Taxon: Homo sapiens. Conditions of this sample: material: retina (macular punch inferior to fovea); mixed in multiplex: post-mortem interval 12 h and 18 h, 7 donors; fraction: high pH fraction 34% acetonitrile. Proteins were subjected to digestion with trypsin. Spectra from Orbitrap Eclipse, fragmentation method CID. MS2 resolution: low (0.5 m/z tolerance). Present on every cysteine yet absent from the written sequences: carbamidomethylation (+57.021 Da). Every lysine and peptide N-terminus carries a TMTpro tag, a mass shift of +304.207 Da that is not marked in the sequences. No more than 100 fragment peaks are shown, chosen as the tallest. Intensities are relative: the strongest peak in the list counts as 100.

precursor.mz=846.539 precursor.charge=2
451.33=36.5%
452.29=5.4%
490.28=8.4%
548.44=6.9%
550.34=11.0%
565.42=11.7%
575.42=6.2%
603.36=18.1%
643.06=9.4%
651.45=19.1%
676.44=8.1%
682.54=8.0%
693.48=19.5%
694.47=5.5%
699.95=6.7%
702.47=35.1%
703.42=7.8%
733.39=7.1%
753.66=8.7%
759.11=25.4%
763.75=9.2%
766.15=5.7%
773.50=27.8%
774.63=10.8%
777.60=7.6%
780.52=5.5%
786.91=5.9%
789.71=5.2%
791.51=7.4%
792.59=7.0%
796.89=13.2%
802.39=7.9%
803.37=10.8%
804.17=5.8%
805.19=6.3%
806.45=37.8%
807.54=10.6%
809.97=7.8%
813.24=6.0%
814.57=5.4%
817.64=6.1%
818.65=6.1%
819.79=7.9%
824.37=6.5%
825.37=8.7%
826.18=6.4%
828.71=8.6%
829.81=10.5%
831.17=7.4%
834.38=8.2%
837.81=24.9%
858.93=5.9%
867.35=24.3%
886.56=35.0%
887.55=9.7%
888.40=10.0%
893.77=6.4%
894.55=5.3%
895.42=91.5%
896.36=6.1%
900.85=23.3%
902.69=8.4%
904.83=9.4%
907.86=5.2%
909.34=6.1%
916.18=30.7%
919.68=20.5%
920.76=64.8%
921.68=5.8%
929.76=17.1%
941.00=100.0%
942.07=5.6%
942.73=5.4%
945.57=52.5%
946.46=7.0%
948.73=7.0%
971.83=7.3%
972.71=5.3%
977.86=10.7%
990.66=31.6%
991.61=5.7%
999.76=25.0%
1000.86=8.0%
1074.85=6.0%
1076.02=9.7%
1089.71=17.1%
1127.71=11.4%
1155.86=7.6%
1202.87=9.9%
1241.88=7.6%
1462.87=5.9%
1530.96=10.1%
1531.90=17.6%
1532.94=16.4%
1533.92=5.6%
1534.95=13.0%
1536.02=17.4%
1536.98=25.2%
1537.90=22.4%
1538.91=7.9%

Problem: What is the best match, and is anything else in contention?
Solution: GQIVAILQNK
Posterior probability: 0.99
Not ruled out: none in contention

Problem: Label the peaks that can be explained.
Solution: 451.33: y1, 452.29: y1 iso1, 490.28: b2, 548.44: y2-NH3, 565.42: y2, 575.42: a3, 603.36: b3, 676.44: y3-NH3, 693.48: y3, 694.47: y3 iso1, 702.47: b4, 703.42: b4 iso1, 773.50: b5, 774.63: b5 iso1, 806.45: y4, 807.54: y4 iso1, 837.81: precursor-H2O^2, 886.56: b6, 887.55: b6 iso1, 919.68: y5, 990.66: y6, 991.61: y6 iso1, 999.76: b7, 1000.86: b7 iso1, 1089.71: y7, 1127.71: b8, 1202.87: y8, 1241.88: b9